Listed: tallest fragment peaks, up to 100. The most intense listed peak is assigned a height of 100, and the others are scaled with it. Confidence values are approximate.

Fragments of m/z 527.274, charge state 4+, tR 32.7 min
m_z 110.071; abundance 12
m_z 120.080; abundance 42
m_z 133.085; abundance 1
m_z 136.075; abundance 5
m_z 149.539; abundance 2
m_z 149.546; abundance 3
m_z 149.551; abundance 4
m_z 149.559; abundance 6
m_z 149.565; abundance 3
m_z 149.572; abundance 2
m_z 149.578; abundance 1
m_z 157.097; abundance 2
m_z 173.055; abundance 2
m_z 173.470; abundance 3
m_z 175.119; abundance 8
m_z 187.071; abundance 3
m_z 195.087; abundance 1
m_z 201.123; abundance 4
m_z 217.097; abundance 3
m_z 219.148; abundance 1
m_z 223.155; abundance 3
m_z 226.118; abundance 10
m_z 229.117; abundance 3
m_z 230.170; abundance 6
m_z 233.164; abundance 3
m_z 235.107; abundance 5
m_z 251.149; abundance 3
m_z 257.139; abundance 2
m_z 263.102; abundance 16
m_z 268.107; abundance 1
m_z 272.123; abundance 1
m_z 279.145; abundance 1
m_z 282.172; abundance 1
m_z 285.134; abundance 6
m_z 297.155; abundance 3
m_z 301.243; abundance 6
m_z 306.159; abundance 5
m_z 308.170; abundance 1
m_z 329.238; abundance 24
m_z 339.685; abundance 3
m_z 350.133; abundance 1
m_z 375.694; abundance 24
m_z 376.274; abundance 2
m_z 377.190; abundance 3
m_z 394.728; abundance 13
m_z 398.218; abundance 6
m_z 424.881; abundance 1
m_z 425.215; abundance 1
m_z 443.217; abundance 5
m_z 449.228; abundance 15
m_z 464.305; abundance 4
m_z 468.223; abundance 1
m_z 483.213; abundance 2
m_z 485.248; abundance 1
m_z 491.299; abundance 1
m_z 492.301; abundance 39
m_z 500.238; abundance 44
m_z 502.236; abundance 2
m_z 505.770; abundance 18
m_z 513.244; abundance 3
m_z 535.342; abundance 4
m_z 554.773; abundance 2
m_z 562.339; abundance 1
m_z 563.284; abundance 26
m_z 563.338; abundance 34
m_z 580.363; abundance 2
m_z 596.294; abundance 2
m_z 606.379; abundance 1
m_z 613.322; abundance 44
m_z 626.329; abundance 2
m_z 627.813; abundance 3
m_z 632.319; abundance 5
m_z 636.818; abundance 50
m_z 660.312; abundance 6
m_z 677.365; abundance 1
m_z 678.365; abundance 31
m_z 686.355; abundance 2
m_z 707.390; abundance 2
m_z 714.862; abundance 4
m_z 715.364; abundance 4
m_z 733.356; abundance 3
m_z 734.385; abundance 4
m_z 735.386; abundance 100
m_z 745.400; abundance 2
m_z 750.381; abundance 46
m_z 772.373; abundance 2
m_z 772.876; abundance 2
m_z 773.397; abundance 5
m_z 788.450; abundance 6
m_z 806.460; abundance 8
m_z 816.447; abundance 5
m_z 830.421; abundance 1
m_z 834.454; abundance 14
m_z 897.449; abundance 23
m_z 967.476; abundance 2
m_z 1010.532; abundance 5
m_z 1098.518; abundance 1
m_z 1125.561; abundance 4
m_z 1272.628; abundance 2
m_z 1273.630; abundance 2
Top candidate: [TMT6plex]-VYADGVFDLFHLGHMR, probability 0.99
Modified residues: a TMT 6/10/11-plex tag on the N-terminus; Bonds covered: 15 of 15; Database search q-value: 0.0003; From protein: choline-phosphate cytidylyltransferase (CTHT_0045960, G0S9I0); Position in protein: 148-163; Order taken from the database: none
Labelled peaks:
ion	m/z
y_1	175.119
y_2	306.159
y_3	443.217
y_4	500.238
y_5	613.322
y_6	750.381
y_6++	375.694
y_7	897.449
y_7++	449.228
y_8	1010.532
y_8++	505.770
y_9	1125.561
y_9++	563.284
y_10	1272.628
y_10++	636.818
y_10+++	424.881
y_11++	686.355
y_12++	714.862
y_13++	772.373
b_1	329.238
b_2	492.301
b_3	563.338
b_4	678.365
b_5	735.386
b_6	834.454
y_4-NH3	483.213
y_5-NH3	596.294
y_6-NH3	733.356
y_9-NH3++	554.773
y_10-H2O++	627.813
b_6-H2O	816.447
a_1	301.243
a_2	464.305
a_3	535.342
a_5	707.390
a_6	806.460
internal-GV	157.097
internal-DG	173.055
internal-AD	187.071
internal-GH	195.087
internal-DL-CO	201.123
internal-HL-CO	223.155
internal-DL	229.117
internal-YA	235.107
internal-HL	251.149
internal-FH-CO	257.139
internal-FD	263.102
internal-DGV	272.123
internal-FH	285.134
internal-HLG	308.170
internal-YAD	350.133
internal-LFH	398.218
internal-DLFH	513.244
imm H	110.071
imm F	120.080
imm Y	136.075
tag ion	230.170
y_10+++ M+1	425.215
y_12++ M+1	715.364
y_13++ M+1	772.876
y_10 M+1	1273.630

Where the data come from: Material from Thermochaetoides thermophila was analysed. The sample: strain: CGMCC 3.17990; material: mycelium; medium: CCM medium; time: 3 days growth; temperature: 30, 50 and 55 °C mixed in one TMT set; fraction: 1. Cleavage enzyme: trypsin. For these measurements the instrument was Q Exactive Plus and fragmentation was done by HCD.